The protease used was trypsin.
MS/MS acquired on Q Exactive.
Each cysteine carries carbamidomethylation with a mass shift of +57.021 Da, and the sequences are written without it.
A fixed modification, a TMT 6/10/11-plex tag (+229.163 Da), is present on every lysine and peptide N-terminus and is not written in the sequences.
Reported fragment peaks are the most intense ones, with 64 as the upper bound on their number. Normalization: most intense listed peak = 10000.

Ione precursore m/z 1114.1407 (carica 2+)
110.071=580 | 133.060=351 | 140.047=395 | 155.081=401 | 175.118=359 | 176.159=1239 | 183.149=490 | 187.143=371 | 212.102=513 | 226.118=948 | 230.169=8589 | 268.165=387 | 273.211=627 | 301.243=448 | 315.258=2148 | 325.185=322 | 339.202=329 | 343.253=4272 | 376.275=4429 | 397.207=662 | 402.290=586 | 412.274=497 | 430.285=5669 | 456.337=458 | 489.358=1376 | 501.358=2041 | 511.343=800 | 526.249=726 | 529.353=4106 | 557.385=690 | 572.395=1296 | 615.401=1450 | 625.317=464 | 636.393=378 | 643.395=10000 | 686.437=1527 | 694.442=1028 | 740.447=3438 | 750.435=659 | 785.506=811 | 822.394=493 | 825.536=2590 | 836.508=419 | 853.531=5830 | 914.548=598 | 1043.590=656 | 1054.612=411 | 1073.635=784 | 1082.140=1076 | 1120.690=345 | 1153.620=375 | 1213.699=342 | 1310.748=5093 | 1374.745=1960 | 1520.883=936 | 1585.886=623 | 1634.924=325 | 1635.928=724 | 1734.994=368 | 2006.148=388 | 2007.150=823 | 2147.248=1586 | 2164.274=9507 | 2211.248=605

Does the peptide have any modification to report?
Yes, the peptide is modified: oxidation on M14.

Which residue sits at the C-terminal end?
Lysine [K].

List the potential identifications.
LSVNPIPGIEEVNM[+15.9949]IK
Confidence in the match: very high

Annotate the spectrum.
int PG = 155.081, int NP = 212.102, cleaved tag = 230.169, int IPG = 268.165, a_1 = 315.258, int NPI = 325.185, b_1 = 343.253, y_1 = 376.275, int PGIE = 397.207, a_2 = 402.290, b_2-H2O = 412.274, b_2 = 430.285, y_2 = 489.358, a_3 = 501.358, b_3-H2O = 511.343, int PGIEE = 526.249, b_3 = 529.353, y_3-CH4SO = 572.395, a_4 = 615.401, int PGIEEV = 625.317, y_3 = 636.393, b_4 = 643.395, y_4-CH4SO = 686.437, b_5 = 740.447, y_4 = 750.435, y_5-CH4SO = 785.506, a_6 = 825.536, b_6-NH3 = 836.508, b_6 = 853.531, y_6-CH4SO = 914.548, y_7-CH4SO = 1043.590, parent-CH4SO++ = 1082.140, b_9 = 1120.690, y_9-CH4SO = 1213.699, y_10-CH4SO = 1310.748, y_10 = 1374.745, y_12-CH4SO = 1520.883, y_13-CH4SO = 1634.924